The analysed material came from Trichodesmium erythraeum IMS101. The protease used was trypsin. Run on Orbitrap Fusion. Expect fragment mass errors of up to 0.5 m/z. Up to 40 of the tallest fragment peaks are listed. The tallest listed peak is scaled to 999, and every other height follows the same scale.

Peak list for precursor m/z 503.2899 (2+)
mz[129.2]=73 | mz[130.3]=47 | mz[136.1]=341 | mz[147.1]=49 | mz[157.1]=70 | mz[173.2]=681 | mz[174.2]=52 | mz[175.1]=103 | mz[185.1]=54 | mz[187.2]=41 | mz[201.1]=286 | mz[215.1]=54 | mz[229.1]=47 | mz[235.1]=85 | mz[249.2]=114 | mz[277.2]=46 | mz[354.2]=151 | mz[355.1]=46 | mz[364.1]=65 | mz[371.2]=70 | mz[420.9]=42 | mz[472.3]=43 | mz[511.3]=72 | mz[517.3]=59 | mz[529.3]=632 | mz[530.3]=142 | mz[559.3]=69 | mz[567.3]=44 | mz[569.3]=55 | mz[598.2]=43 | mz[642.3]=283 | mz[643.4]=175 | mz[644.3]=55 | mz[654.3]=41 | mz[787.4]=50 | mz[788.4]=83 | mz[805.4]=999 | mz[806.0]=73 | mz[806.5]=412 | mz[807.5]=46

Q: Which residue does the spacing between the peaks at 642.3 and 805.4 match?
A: gap=163.1; residue=tyrosine (Y); residue mass=163.1

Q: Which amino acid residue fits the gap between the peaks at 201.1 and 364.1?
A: The separation is 163.0, consistent with tyrosine (Y) at residue mass 163.1.

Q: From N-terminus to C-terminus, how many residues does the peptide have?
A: The peptide is 9 residues long.

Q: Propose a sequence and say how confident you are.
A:
1. TVYLGTPVR (almost certain, 99%)

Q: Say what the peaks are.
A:
175.1  y1+
371.2  y3+
472.3  y4+
529.3  y5+
642.3  y6+
805.4  y7+
201.1  b2+
364.1  b3+
157.1  y1-H2O+
354.2  y3-NH3+
511.3  y5-H2O+
787.4  y7-H2O+
788.4  y7-NH3+
173.2  a2+
136.1  Imm-Y
355.1  y3-NH3+ iso1
530.3  y5+ iso1

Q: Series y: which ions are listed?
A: y1, y3, y4, y5, y6 and y7.

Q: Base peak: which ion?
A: Peak m/z 805.4 -> y7+: the last 7 residues (YLGTPVR), charge 1+.

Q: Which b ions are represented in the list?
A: b2 and b3.

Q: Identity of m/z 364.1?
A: The peak at m/z 364.1 is assigned to b3+, which represents the first 3 residues (TVY), charge 1+.